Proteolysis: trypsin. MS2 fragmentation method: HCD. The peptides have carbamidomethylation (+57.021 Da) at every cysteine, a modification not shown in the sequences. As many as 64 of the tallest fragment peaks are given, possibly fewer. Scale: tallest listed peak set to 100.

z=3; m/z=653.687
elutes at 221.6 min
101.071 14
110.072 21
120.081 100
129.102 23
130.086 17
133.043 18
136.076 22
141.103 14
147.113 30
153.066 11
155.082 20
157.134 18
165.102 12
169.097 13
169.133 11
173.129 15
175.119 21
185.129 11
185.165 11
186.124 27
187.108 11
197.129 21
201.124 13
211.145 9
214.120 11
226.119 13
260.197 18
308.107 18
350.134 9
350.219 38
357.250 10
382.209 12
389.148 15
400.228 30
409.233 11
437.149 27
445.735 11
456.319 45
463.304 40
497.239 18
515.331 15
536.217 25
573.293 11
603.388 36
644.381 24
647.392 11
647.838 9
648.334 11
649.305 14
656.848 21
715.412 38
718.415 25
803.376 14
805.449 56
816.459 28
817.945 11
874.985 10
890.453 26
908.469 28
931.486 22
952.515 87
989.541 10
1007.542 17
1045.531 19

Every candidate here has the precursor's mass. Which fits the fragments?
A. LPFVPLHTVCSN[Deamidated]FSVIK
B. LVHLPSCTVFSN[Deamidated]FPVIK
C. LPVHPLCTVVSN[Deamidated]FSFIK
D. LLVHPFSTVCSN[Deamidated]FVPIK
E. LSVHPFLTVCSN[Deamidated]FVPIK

B, which is LVHLPSCTVFSN[Deamidated]FPVIK.

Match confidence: firm, 99%
Assignments:
ion	m/z
y1	147.113
y2	260.197
y4	456.319
y5	603.388
y6	718.415
y7	805.449
y8	952.515
b3	350.219
b4	463.304
b6	647.392
b8	908.469
b9	1007.542
y1-18	129.102
y1-17	130.086
b8-18	890.453
b8-18(2+)	445.735
a2	185.165
internal-PV-28	169.133
internal-TV-28	173.129
internal-PV	197.129
internal-TV	201.124
internal-LP	211.145
internal-FSN[Deamidated]	350.134
Imm-H	110.072
Imm-F	120.081
Imm-C(cam)	133.043